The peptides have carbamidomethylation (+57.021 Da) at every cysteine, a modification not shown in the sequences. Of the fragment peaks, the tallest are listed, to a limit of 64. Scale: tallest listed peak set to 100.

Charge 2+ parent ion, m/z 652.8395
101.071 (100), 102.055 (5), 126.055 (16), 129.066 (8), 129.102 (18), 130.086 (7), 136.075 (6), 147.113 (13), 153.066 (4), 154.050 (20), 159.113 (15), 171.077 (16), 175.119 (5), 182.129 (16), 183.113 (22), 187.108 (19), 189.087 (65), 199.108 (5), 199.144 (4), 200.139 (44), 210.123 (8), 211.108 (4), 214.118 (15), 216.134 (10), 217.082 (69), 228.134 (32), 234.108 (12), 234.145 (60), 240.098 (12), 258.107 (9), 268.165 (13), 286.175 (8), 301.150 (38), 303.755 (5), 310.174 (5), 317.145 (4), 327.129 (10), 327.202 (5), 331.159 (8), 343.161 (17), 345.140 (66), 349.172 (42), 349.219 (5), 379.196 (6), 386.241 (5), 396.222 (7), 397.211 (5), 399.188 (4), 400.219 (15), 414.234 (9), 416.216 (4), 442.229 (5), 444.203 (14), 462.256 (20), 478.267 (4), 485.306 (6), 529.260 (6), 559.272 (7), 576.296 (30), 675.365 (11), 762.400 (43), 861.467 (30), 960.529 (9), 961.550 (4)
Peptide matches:
- SEQVVSVNIDSK (confidence 0.99)
Modified residues: none
Chemical formula: C54H93N15O22
Error: +1.9 ppm
Matched intensity: 80%
Backbone bonds with an ion: 10 of 11
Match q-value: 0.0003
Precursor neutral mass: 1303.664 Da
Residues the ladder does not order: S1-E2
Interpreted peaks:
| m/z | ion |
|---|---|
| 147.11 | y1 |
| 234.15 | y2 |
| 349.17 | y3 |
| 462.26 | y4 |
| 576.30 | y5 |
| 675.37 | y6 |
| 762.40 | y7 |
| 861.47 | y8 |
| 960.53 | y9 |
| 217.08 | b2 |
| 345.14 | b3 |
| 129.10 | y1-H2O |
| 130.09 | y1-NH3 |
| 216.13 | y2-H2O |
| 331.16 | y3-H2O |
| 559.27 | y5-NH3 |
| 327.13 | b3-H2O |
| 189.09 | a2 |
| 317.15 | a3 |
| 159.11 | internal VS-CO |
| 187.11 | internal VS |
| 199.14 | internal VV |
| 200.14 | internal QV-CO |
| 214.12 | internal VN |
| 228.13 | internal QV |
| 240.10 | internal EQ-H2O |
| 258.11 | internal EQ |
| 268.17 | internal VVS-H2O |
| 286.18 | internal VVS |
| 301.15 | internal SVN |
| 327.20 | internal QVV |
| 343.16 | internal NID |
| 400.22 | internal VSVN |
| 414.23 | internal QVVS |
| 442.23 | internal VNID |
| 101.07 | Q immonium |
| 102.06 | E immonium |

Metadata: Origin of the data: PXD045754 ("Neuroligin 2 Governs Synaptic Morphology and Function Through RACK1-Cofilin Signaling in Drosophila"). Sample: Drosophila melanogaster. Conditions of this sample: extract: affinity pull-down. The enzyme used for digestion was trypsin. Fragmentation by HCD; spectra measured on Q Exactive.